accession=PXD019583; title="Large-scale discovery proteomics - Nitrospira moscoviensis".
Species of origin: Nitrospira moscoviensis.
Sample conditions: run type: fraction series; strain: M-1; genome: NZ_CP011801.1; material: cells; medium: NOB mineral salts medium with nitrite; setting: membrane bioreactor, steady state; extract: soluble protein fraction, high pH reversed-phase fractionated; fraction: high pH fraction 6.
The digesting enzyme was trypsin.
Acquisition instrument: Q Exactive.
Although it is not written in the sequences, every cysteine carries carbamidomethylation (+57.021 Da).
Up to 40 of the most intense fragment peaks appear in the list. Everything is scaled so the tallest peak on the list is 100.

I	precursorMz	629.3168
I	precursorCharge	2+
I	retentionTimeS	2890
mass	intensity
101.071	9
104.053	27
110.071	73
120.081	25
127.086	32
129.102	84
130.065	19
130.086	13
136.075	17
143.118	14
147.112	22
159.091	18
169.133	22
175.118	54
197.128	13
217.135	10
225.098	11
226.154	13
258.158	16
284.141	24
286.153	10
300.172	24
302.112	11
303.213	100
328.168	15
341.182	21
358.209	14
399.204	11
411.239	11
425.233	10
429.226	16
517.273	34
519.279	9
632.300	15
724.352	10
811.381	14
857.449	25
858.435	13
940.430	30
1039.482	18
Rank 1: VWDPKDPWSK
Assignment confidence: 0.99
Also possible: -
Precursor error: +0.1 ppm | Matched intensity: 27% | Backbone bonds with an ion: 5 of 9 | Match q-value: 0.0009 | From protein: Protein HflK (hflK, A0A0K2GI56) | Position in protein: 2-11 | Precursor neutral mass: 1256.619 Da
Ions assigned: 129.10 (y1-H2O), 130.09 (y1-NH3), 147.11 (y1), 159.09 (W immonium), 258.16 (a2), 286.15 (b2), 429.23 (y7 2+), 517.27 (y4), 632.30 (y5), 857.45 (y7)